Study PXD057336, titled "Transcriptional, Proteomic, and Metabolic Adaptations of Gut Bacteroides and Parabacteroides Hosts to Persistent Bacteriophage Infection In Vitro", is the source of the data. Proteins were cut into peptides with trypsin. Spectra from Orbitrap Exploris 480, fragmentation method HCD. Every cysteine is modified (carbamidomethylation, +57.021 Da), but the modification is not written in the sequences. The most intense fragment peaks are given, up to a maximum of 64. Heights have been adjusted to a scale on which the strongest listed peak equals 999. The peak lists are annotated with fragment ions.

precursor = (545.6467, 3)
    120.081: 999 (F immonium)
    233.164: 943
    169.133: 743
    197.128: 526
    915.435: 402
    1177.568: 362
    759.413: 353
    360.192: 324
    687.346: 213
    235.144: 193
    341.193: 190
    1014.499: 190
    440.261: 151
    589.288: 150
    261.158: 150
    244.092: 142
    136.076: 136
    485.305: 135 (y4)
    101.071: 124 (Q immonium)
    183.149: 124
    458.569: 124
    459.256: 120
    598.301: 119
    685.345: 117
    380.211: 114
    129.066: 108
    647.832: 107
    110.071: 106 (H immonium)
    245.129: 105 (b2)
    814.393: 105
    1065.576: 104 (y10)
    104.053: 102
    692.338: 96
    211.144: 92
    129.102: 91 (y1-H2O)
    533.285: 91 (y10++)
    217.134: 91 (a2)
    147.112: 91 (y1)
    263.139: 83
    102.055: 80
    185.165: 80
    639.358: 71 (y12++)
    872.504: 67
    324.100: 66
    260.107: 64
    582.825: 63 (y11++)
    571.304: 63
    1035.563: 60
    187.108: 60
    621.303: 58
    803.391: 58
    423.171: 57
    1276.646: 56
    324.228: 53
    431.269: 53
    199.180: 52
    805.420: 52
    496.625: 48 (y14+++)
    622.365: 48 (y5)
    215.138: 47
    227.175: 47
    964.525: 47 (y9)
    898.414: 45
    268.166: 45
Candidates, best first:
#1 FPILVTGDAVHPIQK | near certain, 99%
Modifications: none
Monoisotopic mass: 1633.9192 Da
Mass error: -0.6 ppm
Explained intensity: 22%
Bond coverage: 9 of 14
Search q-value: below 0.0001
Precursor neutral mass: 1633.918 Da
Order taken from the database: G7-V10, P12-Q14
Probably mixed in: FIPVYVTENMVGHK (3+), giving b2 261.158, y3 341.193, y4 440.261, y5 571.304, y6 685.345, y8 915.435, y9 1014.499, y10 1177.568